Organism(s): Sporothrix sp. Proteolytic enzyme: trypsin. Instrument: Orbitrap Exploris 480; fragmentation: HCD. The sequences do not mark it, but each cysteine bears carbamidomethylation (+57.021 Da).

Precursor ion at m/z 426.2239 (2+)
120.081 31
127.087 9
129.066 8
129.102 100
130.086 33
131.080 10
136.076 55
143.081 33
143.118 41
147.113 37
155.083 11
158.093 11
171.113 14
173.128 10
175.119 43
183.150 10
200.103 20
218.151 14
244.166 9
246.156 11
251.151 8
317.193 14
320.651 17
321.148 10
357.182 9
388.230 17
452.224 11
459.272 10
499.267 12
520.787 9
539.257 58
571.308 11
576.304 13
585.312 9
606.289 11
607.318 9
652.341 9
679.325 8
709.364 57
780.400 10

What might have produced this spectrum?
AAGLSYNR (confidence 0.99)

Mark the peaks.
y1 (175.119), y3 (452.224), y4 (539.257), y5 (652.341), y6 (709.364), y7 (780.400), b2 (143.081), b3 (200.103), y1-NH3 (158.093), imm(Y) (136.076)

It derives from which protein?
Mitochondrial ATP synthase epsilon chain domain-containing protein (SEUCBS140593_001241, A0ABP0AWJ4, Sporothrix eucalyptigena), residues 7 to 14 (other genes whose proteins hold it: 2).